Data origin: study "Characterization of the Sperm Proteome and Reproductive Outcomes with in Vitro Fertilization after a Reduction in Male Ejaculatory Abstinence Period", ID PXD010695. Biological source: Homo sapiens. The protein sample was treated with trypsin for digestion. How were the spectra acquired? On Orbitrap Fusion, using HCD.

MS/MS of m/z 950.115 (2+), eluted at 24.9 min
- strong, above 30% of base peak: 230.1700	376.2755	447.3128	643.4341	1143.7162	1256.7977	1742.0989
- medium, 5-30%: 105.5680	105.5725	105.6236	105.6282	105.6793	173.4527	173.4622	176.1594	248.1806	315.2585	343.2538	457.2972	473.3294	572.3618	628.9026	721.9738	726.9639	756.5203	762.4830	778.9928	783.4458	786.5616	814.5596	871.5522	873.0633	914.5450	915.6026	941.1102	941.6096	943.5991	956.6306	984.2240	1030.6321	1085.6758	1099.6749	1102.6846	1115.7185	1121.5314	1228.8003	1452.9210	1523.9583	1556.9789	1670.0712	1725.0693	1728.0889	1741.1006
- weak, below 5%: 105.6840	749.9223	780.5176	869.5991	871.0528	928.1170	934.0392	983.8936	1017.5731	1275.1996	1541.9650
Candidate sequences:
1. (+229.16)-INK(+229.16)ESLLPVAK(+229.16) (confidence 99%)
Mods: a TMT 6/10/11-plex tag on the N-terminus, a TMT 6/10/11-plex tag on K3 and a TMT 6/10/11-plex tag on K11
Chemical formula: C79[13C]12H158N17[15N]3O22
Intensity explained: 67%
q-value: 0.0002
From protein: UTP--glucose-1-phosphate uridylyltransferase (UGP2, Q16851)
Location: 196-206
Species: Homo sapiens
Precursor neutral mass: 1898.215 Da
Fragment ions: y1 = 376.2755, y2 = 447.3128, y4 = 643.4341, y5 = 756.5203, y6 = 869.5991, y7 = 956.6306, y8 = 1085.6758, y9²⁺ = 721.9738, y10 = 1556.9789, y10²⁺ = 778.9928, b1 = 343.2538, b2 = 457.2972, b3 = 814.5596, b4 = 943.5991, b5 = 1030.6321, b6 = 1143.7162, b6²⁺ = 572.3618, b7 = 1256.7977, b7²⁺ = 628.9026, b9 = 1452.9210, b9²⁺ = 726.9639, b10 = 1523.9583, b10²⁺ = 762.4830, a1 = 315.2585, a3 = 786.5616, a4 = 915.6026, a6 = 1115.7185, a7 = 1228.8003, precursor-H2O²⁺ = 941.1102, precursor-NH3²⁺ = 941.6096, cleaved tag = 230.1700